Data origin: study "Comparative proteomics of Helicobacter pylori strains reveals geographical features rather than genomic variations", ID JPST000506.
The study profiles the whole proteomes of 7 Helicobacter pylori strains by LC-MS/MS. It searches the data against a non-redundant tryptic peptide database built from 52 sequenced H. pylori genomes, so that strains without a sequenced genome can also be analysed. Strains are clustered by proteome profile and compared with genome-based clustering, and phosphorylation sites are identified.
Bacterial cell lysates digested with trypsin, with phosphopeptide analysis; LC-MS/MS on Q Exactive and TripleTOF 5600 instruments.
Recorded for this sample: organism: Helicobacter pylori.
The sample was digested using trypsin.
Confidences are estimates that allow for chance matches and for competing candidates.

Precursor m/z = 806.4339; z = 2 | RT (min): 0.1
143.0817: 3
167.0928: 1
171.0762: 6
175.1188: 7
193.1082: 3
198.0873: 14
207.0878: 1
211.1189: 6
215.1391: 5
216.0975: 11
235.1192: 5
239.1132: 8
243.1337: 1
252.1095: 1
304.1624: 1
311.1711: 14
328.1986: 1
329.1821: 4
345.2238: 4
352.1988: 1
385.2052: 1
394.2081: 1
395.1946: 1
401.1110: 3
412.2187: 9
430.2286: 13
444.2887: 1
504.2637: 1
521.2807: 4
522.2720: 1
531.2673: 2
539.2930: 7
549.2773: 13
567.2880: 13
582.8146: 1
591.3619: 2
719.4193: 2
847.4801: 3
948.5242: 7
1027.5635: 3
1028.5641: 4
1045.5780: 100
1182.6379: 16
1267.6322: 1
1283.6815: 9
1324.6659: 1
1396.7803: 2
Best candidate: (cam)-GTLTHPTQQFVGLR
Posterior probability: 0.70
Other possibilities: none found
Annotation: y9 (1045.5780), y10 (1182.6379), b3-H2O (311.1711), b2-H2O (198.0873), b5 (567.2880), b4 (430.2286), b5-H2O (549.2773), b2 (216.0975), b4-H2O (412.2187), y11 (1283.6815), int(TH) (239.1132), y1 (175.1188), a5 (539.2930), y8 (948.5242), int(TH-CO) (211.1189), int(TL) (215.1391), int(HP) (235.1192), b3 (329.1821), y3 (345.2238), y7 (847.4801), y9-H2O (1027.5635), y6 (719.4193), y12 (1396.7803), y5 (591.3619), y3-NH3 (328.1986), b11 (1267.6322), y10-H2O++ (582.8146), int(LTH) (352.1988), y4 (444.2887), b12 (1324.6659)